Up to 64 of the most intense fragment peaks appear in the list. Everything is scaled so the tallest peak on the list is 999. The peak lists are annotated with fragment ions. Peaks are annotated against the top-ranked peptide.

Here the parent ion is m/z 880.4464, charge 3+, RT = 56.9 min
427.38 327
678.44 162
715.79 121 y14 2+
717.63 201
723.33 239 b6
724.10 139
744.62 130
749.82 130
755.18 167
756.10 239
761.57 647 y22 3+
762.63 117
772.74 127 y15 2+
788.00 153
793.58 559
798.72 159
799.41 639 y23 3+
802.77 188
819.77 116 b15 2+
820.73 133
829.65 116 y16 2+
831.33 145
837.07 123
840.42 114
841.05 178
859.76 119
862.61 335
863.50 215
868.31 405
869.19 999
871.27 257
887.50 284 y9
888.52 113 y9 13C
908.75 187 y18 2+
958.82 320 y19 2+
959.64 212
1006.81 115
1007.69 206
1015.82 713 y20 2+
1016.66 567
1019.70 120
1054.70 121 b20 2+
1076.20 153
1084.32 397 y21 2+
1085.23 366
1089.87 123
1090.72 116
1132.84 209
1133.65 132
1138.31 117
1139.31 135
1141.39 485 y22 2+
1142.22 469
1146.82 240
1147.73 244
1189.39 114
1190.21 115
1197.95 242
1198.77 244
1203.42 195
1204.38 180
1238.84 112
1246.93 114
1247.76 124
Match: MIINHNTSAINASRNN[Deamidated]GINAANLSK
How sure: 60%
Alternatives: MIINHNTSAINASRN[Deamidated]NGINAANLSK - 20%; MIINHNTSAIN[Deamidated]ASRNNGINAANLSK - 10%
These differ only in where the modification sits.
Source protein: Flagellar filament 41 kDa core protein (fla, P11089)
Species: Borreliella burgdorferi

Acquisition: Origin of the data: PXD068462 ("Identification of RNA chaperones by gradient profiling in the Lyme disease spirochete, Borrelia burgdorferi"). Sample organism: Borreliella burgdorferi. Gradient profiling of Borrelia burgdorferi lysate on a glycerol gradient to find RNA-binding proteins that co-sediment with small RNAs and nascent mRNAs. Proteins in each gradient fraction of one lysate were identified by label-free LC-MS/MS; candidate proteins were then tested for RNA chaperone activity in vitro. Cell lysate separated on 10-40% glycerol gradient into 20 fractions; filter-aided SDS/urea digestion with trypsin, C18 desalting; nanoAcquity BEH C18 nanoLC, LTQ Orbitrap Velos, top-10 data-dependent CID, label-free. The sample: run type: fraction series; strain: B31-5A4; material: cell lysate; medium: BSK-II medium; extract: glycerol gradient 10-40% fraction; fraction: fraction 1. Proteolysis was carried out with trypsin. Acquisition: CID on LTQ Orbitrap Velos. Expect fragment mass errors of up to 0.5 m/z.